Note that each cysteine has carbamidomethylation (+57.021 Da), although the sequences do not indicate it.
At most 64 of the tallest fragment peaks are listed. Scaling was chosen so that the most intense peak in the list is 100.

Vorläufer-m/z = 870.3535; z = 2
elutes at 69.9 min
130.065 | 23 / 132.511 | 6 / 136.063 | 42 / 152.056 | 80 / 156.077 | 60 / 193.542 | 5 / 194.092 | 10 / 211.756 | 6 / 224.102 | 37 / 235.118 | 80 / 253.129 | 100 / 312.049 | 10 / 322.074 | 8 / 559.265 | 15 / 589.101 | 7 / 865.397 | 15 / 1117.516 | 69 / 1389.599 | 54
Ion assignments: 156.077: y1 +H, 253.129: y2 +P, 1117.516: y8, 559.265: y8(2+), 322.074: b3 +GPS[Phospho], 235.118: y2-18, 224.102: b3-98, 1389.599: b11-98, 865.397: internal PFRDWY
Potential peptides:
1) GPS[Phospho]WDPFRDWYPH, probability 0.90
Monoisotopic mass: 1738.6930 Da
Share of listed intensity explained: 70%
Source protein: Heat shock protein beta-1 (HSPB1, P04792)
Residues: 13-25
Organism: Homo sapiens
Observed mass: 1738.692 Da
Cleavage: one end was not made by the enzyme
Residues the ladder does not order: G1-S3, W4-D5, P6-Y11

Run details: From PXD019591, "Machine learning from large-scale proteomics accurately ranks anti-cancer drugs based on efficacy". Sample from Homo sapiens. Conditions of this sample: material: cancer cell line. Proteolysis: trypsin. MS instrument: Q Exactive Plus.